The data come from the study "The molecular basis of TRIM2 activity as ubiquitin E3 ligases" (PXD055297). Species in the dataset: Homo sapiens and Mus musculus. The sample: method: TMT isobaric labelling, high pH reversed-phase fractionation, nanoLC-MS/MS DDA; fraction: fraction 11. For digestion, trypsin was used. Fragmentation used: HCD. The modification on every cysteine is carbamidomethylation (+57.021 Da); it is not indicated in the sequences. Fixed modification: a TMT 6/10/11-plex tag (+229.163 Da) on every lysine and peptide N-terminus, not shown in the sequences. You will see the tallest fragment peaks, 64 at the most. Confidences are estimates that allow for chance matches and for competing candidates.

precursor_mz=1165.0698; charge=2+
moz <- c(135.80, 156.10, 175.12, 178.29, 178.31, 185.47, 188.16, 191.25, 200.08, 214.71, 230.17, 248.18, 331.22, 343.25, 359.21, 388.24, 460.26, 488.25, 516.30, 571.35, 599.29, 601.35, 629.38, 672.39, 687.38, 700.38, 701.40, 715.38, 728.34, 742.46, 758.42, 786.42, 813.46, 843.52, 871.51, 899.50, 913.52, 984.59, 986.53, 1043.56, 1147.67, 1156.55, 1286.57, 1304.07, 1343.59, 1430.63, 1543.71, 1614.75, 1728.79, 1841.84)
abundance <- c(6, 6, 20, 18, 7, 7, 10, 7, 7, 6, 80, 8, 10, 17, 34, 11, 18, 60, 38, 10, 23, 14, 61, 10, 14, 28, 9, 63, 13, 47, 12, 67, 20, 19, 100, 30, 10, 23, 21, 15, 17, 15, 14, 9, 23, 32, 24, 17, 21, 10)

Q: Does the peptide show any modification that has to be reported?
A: No reportable modification.

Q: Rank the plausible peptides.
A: EELNAISGPNEFAEFYNR (99%)

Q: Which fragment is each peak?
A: 175.12 is y1; 230.17 is intact tag; 331.22 is a1; 359.21 is b1; 460.26 is a2; 488.25 is b2; 599.29 is y4; 687.38 is a4; 715.38 is b4; 758.42 is a5; 786.42 is b5; 871.51 is a6; 899.50 is b6; 986.53 is b7; 1043.56 is b8; 1156.55 is prec-NH3(2+); 1286.57 is y10; 1343.59 is y11; 1430.63 is y12; 1543.71 is y13; 1614.75 is y14; 1728.79 is y15